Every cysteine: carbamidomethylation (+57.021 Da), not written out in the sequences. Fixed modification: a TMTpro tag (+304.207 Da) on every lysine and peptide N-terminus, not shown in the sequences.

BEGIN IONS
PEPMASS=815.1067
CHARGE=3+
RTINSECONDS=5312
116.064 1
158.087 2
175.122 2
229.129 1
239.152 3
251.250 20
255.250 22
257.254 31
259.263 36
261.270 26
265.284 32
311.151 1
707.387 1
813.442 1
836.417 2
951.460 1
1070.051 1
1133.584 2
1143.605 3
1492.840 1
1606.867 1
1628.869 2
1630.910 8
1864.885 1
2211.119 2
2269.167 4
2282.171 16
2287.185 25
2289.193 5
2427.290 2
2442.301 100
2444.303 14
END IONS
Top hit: EQQQELKDENFALSR, fairly confident
Formula: C93[13C]14H173N25[15N]4O35; Protein: Calcium-binding and coiled-coil domain-containing protein 2 (Calcoco2, G3HJN1); Residues: 298-312; Organism: Cricetulus griseus; Measured neutral mass: 2442.298 Da
Peak annotations:
m/z 175.122: y1
m/z 707.387: y6
m/z 813.442: y11^2
m/z 836.417: y7
m/z 951.460: y8
m/z 1492.840: b7
m/z 2269.167: b14

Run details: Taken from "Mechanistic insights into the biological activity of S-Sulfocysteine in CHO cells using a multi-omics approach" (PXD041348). The sample was taken from Cricetulus griseus. Experimental condition: run type: fraction series; strain: CHO-K1 GS; material: cells; extract: tryptic peptides, high pH reversed-phase fraction; fraction: fraction 2. The protease here was trypsin. The measurements were made on timsTOF Pro.